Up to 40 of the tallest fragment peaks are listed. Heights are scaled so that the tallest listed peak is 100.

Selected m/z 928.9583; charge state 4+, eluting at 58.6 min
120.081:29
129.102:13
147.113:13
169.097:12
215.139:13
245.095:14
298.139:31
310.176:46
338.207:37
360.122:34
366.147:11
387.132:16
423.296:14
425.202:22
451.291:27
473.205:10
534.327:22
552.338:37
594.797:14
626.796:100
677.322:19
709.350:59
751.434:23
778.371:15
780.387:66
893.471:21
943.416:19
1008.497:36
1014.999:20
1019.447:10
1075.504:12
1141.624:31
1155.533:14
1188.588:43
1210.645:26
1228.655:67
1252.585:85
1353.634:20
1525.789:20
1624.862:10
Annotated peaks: y1 +K (147.113); y2 +Y (310.176); y3 +D (425.202); y6 +GNI (709.350); y7 +A (780.387); y8 +L (893.471); y9 +D (1008.497); y10 +M(ox) (1155.533); y11 +P (1252.585); y11^2 (626.796); y12 +T (1353.634); y12^2 (677.322); b3 +(pyro)-QLL (338.207); b4 +L (451.291); b5 +T (552.338); b7 +QA (751.434); b10 +DKF (1141.624); b11 +S (1228.655); b14 +PAE (1525.789); b15 +V (1624.862); b18^2 +EQM(ox) (1014.999); y1-H2O (129.102); y11-CH4SO (1188.588); y11-CH4SO^2 (594.797); b5-H2O (534.327); b11-H2O (1210.645); a4 (423.296); int(PA) (169.097); int(LT) (215.139); int(PM(ox)) (245.095); int(PAE) (298.139); int(PM(ox)D) (360.122); int(M(ox)FA) (366.147); int(PM(ox)DL) (473.205); F immonium (120.081)
Best match: (pyro)-QLLLTQADKFSPAEVEQM(ox)FALTPM(ox)DLAGNIDYK (almost certain, 99%)
Calculated monoisotopic mass: 3711.8052 Da; Precursor error: -0.3 ppm; Intensity explained: 94%; Bonds covered: 19 of 32; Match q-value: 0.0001; Observed mass: 3711.804 Da; Residues the ladder does not order: Q1-L3, Q6-A7, D8-F10, P12-E14, E16-M18, F19-L21, G28-I30

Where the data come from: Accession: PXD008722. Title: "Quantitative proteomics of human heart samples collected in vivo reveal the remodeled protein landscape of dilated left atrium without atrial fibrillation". Sample origin: Homo sapiens. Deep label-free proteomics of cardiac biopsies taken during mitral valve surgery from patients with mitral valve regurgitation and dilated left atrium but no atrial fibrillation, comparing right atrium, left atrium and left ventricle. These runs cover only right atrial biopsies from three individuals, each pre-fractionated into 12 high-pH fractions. Sample details: material: right atrium biopsy; clinical group: mitral valve regurgitation; fraction: 4. The digest was prepared with trypsin. The peptide ions were fragmented by HCD; the mass spectrometer was Q Exactive.